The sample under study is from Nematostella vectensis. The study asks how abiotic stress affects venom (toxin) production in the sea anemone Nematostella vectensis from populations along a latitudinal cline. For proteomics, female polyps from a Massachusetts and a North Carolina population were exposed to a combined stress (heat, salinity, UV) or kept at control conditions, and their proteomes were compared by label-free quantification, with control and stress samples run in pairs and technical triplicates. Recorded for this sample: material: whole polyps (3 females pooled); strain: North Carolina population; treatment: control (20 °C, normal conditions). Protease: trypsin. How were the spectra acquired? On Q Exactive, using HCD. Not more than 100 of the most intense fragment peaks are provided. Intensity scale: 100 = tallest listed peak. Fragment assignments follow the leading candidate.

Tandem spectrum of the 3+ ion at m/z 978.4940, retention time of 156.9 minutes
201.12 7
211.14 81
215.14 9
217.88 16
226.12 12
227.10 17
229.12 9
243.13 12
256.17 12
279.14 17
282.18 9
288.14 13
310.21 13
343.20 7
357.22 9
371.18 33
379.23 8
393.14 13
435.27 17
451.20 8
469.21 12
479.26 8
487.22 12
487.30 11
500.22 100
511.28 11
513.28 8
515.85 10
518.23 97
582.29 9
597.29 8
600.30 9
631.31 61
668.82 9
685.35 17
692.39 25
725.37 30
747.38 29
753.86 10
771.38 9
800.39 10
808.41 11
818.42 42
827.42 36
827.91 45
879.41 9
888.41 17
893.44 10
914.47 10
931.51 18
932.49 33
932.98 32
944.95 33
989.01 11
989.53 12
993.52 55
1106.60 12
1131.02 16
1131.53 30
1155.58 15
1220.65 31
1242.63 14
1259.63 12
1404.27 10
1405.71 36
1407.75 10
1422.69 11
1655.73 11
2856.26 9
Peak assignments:
y_3	435.27
y_5	692.39
y_8	993.52
y_9	1106.60
y_10	1220.65
y_23(2+)	1259.63
b_5	487.22
b_6	600.30
b_8	800.39
b_5-H2O	469.21
b_6-H2O	582.29
Peptide matches:
1) EAQSALEALNGAEMLGQNISVDWAFIR (0.90)
Modified residues: none | Monoisotopic mass: 2932.4389 Da | Cleavages seen: 9 of 26 | Neutral mass: 2932.460 Da | Residues whose order the peaks leave open: E1-S4, E7-A8, L9-Q17, S20-D22, W23-A24, F25-R27